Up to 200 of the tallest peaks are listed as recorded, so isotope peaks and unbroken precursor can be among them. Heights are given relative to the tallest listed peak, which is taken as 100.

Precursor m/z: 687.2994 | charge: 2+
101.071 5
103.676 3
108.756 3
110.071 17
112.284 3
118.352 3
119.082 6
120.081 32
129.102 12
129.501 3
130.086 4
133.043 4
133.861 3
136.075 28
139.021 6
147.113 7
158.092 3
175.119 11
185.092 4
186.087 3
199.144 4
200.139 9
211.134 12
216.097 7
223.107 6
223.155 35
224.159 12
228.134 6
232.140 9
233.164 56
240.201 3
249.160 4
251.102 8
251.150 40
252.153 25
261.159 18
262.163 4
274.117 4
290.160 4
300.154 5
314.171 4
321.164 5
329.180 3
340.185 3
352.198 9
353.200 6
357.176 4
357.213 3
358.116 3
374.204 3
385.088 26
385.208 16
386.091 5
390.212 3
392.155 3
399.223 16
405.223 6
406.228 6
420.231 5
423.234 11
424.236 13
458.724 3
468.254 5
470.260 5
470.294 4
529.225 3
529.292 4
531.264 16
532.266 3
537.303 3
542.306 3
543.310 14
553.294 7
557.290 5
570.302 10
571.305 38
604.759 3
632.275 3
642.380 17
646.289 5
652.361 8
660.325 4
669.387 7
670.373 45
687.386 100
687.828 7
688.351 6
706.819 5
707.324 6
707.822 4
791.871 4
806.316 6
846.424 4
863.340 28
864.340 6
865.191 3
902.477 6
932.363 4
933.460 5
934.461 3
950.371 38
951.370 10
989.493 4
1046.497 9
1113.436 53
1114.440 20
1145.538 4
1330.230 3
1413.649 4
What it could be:
1. FIYSGC[Carbamidomethyl]DGNANR (0.99)
Modified residues: carbamidomethylation on C6 | Chemical formula: C57H84N18O20S | Monoisotopic mass: 1372.5830 Da | Error: +0.9 ppm | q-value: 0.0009 | From protein: Neurogenic locus notch homolog protein 1-like isoform X1 (LOC116305499, A0A6P8IW82) | Position in protein: 458-469 | Residues the ladder does not order: F1-I2, G8-N11
Assigned peaks: y1+ = 175.119, y5+ = 531.264, y6+ = 646.289, y7+ = 806.316, y8+ = 863.340, y9+ = 950.371, y10+ = 1113.436, b2+ = 261.159, y1-NH3+ = 158.092, y9-H2O+ = 932.363, y11-H2O++ = 604.759, a2+ = 233.164, immonium F = 120.081, immonium C(cam) = 133.043, immonium Y = 136.075, b2+ 13C = 262.163, y5+ 13C = 532.266, y8+ 13C = 864.340, y9+ 13C = 951.370, y10+ 13C = 1114.440

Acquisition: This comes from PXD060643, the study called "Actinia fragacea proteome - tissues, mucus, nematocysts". Sample species: Actinia fragacea. Digestion enzyme: trypsin. Which instrument? Q Exactive HF.